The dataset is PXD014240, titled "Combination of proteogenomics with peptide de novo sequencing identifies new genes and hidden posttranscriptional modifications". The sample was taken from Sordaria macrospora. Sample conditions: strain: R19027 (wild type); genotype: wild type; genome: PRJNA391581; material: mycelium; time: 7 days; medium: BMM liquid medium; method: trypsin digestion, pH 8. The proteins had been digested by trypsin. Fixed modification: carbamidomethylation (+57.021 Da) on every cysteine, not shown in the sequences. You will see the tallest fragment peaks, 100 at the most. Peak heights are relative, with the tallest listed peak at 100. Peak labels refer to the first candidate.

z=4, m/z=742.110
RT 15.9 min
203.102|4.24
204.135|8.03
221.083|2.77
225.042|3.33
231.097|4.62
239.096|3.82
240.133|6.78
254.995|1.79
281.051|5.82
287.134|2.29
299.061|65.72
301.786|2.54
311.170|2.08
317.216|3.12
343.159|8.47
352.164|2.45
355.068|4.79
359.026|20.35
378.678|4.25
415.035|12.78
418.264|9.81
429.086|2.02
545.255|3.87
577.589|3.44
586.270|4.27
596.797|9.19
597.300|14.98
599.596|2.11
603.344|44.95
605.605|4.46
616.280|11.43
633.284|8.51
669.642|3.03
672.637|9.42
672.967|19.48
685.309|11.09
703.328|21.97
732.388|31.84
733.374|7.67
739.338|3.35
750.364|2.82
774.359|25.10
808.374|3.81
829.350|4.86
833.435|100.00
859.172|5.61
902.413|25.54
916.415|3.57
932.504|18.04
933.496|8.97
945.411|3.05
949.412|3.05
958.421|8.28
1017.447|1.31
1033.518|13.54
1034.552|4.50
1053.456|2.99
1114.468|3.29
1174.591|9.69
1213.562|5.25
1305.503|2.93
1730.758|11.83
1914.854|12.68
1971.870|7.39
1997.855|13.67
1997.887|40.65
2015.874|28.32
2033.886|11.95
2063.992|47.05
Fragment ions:
y2: 204.135
y3: 317.216
y4: 418.264
y6: 603.344
y7: 732.388
y8: 833.435
y9: 932.504
y19: 2063.992
b5: 545.255
b7: 703.328
b7²⁺: 352.164
b8: 774.359
b9: 902.413
b12: 1213.562
b15²⁺: 808.374
b16: 1730.758
b16³⁺: 577.589
b17²⁺: 916.415
b19: 2033.886
b19²⁺: 1017.447
b3-H2O: 311.170
b7-H2O: 685.309
b7-H2O²⁺: 343.159
b8-H2O²⁺: 378.678
b18-H2O: 1914.854
b18-NH3²⁺: 958.421
b19-H2O: 2015.874
int(TT): 203.102
int(TE): 231.097
int(SAQ): 287.134
int(PVDHH): 586.270
Sequence: KAESEASAQPVDHHQDTTTVTEGQTLGK
Estimated confidence: very strong
Monoisotopic mass: 2964.4061 Da; Share of listed intensity explained: 57%; Cleavages seen: 15 of 27; From protein: Major facilitator superfamily (MFS) profile domain-containing protein (SMACR_03436, A0A8S8ZII2); Position in protein: 9-36; Species: Sordaria macrospora; Precursor neutral mass: 2964.411 Da; Residues whose order the peaks leave open: K1-E5, A6-S7, P10-D12, H13-Q15, G23-Q24, G27-K28